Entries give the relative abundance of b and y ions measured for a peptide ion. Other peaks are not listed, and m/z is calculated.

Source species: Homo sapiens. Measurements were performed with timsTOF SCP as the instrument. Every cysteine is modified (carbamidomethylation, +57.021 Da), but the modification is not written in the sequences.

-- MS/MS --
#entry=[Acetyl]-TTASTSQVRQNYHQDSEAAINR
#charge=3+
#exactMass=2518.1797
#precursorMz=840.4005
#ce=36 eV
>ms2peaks
289.16  48 "y2"
316.15  88 "b3"
402.25  100 "y3"
473.28  50 "y4"
544.32  63 "y5"
570.77  53 "y10++"
758.86  8 "b13++"
760.39  57 "y7"
822.89  98 "b14++"
875.42  62 "y8"
1003.48  67 "y9"
1059.48  53 "b19++"
1102.53  69 "y19++"
1188.57  89 "y21++"

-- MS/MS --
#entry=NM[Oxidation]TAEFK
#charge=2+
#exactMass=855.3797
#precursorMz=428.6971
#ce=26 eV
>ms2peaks
262.09  61 "b2"
294.18  83 "y2"
363.13  83 "b3"
423.22  84 "y3"
494.26  100 "y4"
563.21  58 "b5"
595.31  82 "y5"
742.34  47 "y6"

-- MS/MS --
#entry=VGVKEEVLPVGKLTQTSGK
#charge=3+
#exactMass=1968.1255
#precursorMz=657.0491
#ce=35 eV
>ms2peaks
256.17  20 "b3"
291.17  25 "y3"
384.26  22 "b4"
392.21  39 "y4"
427.75  35 "b8++"
460.26  65 "y9++"
476.28  33 "b9++"
513.30  31 "b5"
520.27  30 "y5"
525.81  38 "b10++"
558.32  100 "y11++"
614.87  37 "y12++"
621.32  33 "y6"
642.35  27 "b6"
728.92  39 "y14++"
734.40  41 "y7"
741.41  48 "b7"
789.47  26 "b15++"
793.44  3 "y15++"
854.50  26 "b8"
857.49  34 "y16++"
862.50  22 "y8"
919.52  19 "y9"
935.54  24 "y18++"
951.55  30 "b9"
1018.59  14 "y10"
1050.62  13 "b10"
1115.64  26 "y11"